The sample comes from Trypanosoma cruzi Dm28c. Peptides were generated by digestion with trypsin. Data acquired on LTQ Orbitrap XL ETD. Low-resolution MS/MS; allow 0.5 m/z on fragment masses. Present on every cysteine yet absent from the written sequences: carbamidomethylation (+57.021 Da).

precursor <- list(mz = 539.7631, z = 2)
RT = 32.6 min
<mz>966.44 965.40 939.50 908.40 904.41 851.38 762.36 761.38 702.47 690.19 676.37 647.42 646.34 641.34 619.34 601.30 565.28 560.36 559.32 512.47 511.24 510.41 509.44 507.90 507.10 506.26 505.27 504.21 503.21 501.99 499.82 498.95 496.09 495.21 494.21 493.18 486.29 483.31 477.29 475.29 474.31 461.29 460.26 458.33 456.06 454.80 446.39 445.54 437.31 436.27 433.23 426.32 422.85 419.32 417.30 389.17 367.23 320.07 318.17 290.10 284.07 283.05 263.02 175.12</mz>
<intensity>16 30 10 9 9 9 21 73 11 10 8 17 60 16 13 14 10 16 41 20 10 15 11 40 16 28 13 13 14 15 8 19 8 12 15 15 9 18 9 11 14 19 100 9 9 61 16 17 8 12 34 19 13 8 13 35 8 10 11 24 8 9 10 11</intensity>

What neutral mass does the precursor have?
1077.512 Da [(m/z − 1.00728) × 2].

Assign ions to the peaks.
175.12,y1 +R
389.17,y3 +VD
460.26,y4 +A
559.32,y5 +V
646.34,y6 +S
761.38,y7 +D
908.40,y8 +M(+15.99)
454.80,y8^2+
965.40,y9 +G
483.31,y9^2+
318.17,b3 +IGM(+15.99)
433.23,b4 +D
619.34,b6 +SV
904.41,b9 +AVD
601.30,b6-18
290.10,y2 or a3
461.29,y4 isotope
560.36,y5 isotope
647.42,y6 isotope
762.36,y7 isotope
966.44,y9 isotope

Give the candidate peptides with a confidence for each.
IGM(+15.99)DSVAVDR
Assignment confidence: 99%

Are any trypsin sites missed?
No.

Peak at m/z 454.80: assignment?
Ion: y8^2+. m/z: 454.80. Corresponds to the last 8 residues (MDSVAVDR), charge 2+.

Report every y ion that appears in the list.
y1, y3, y4, y5, y6, y7, y8 and y9.

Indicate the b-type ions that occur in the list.
b3, b4, b6 and b9.